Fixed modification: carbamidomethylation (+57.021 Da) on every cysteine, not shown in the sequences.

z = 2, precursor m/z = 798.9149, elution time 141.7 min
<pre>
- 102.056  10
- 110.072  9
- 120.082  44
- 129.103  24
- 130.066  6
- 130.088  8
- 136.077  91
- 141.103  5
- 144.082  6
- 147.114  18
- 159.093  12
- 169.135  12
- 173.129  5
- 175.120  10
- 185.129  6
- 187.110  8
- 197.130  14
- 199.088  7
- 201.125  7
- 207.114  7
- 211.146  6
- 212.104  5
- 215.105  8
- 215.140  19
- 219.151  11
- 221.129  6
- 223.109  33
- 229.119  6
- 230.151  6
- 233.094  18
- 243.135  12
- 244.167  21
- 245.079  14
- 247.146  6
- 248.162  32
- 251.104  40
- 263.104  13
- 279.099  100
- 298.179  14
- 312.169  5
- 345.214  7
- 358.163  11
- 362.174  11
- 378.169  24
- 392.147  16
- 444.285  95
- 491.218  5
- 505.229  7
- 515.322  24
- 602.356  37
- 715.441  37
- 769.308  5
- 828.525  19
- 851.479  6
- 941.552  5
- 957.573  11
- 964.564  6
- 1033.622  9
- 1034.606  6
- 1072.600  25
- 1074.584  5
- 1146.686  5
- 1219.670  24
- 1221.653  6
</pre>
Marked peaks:
147.11 → y(1) +K
248.16 → y(2) +T
444.29 → y(4) +PV
515.32 → y(5) +A
602.36 → y(6) +S
715.44 → y(7) +L
828.53 → y(8) +I
957.57 → y(9) +E
1072.60 → y(10) +D
1219.67 → y(11) +F
279.10 → b(2) +YD
378.17 → b(3) +V
769.31 → b(6) +FDE
129.10 → y(1)-H2O
130.09 → y(1)-NH3
230.15 → y(2)-H2O
251.10 → a(2)
169.14 → internal PV-CO
173.13 → internal LS-CO
187.11 → internal DV-CO
197.13 → internal PV
201.13 → internal LS
215.11 → internal DV
215.14 → internal EI-CO
219.15 → internal VF-CO
243.14 → internal EI
245.08 → internal DE
247.15 → internal VF
263.10 → internal FD
298.18 → internal PVT
358.16 → internal DEI
362.17 → internal DVF
392.15 → internal FDE
491.22 → internal VFDE
102.06 → imm E
120.08 → imm F
136.08 → imm Y
Candidate: YDVFDEILSAPVTK [99%]
Modifications: none
Share of listed intensity explained: 79%
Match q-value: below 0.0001
Source protein: Dihydrolipoamide dehydrogenase-binding protein of pyruvate dehydrogenase complex (PDX1, Q5AKV6)
Residues: 318-331

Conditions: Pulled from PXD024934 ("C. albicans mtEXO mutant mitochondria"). This sample is of Candida albicans origin. Sample conditions: material: isolated mitochondria; extract: FASP trypsin digest. For digestion, trypsin was used. Precursors were fragmented using HCD; instrument: LTQ Orbitrap Elite.